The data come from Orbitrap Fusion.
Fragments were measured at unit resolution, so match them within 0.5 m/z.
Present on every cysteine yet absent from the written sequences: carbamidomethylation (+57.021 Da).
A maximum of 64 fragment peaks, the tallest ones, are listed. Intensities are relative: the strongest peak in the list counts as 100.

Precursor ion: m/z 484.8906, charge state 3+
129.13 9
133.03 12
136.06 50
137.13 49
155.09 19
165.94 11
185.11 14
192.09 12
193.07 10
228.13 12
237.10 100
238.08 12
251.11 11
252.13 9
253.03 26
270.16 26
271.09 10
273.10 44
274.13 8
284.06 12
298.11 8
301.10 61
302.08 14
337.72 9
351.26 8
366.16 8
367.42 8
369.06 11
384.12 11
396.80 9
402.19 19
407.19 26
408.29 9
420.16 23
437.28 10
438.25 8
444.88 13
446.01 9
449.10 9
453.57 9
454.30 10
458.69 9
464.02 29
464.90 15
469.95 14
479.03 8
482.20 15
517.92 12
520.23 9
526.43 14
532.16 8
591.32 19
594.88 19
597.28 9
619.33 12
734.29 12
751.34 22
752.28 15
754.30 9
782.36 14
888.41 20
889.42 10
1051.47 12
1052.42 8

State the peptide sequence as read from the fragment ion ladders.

The precursor at m/z 484.8906 with charge 3+ has a neutral mass of 1451.650 Da.

y ladder, starting at 19.018 for water plus a proton, read from the C-terminus:
y 155.09: +136.07 = a gap of unknown composition
y 270.16: +115.07 = D
y 407.19: +137.03 = H
y 520.23: +113.04 = L/I
y 591.32: +71.09 = A
y 751.34: +160.02 = C(+57.02)
y 888.41: +137.07 = H
y 1051.47: +163.06 = Y
Delta (MH+ - last y): 401.19 = a gap of unknown composition

So far the sequence reads [401.19 Da]YHCALHD[136.07 Da], with masses in place of the unread parts. Each L may be isoleucine.

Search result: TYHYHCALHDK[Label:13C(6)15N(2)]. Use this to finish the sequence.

401.19 Da is TYH, whose residues add up to 401.170.
136.07 Da is K[Label:13C(6)15N(2)], whose residues add up to 136.109.
Total: 1451.650 Da calculated, 1451.650 Da from the precursor.

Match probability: 99%
Peak assignments: 155.09: y1+, 270.16: y2+, 407.19: y3+, 520.23: y4+, 591.32: y5+, 751.34: y6+, 888.41: y7+, 444.88: y7++, 1051.47: y8+, 526.43: y8++, 594.88: y9++, 402.19: b3+, 734.29: y6-NH3+, 367.42: y6-H2O++, 384.12: b3-H2O+, 237.10: a2+, 479.03: precursor-H2O+++, 136.06: immonium Y, 408.29: y3+ M+1, 889.42: y7+ M+1, 1052.42: y8+ M+1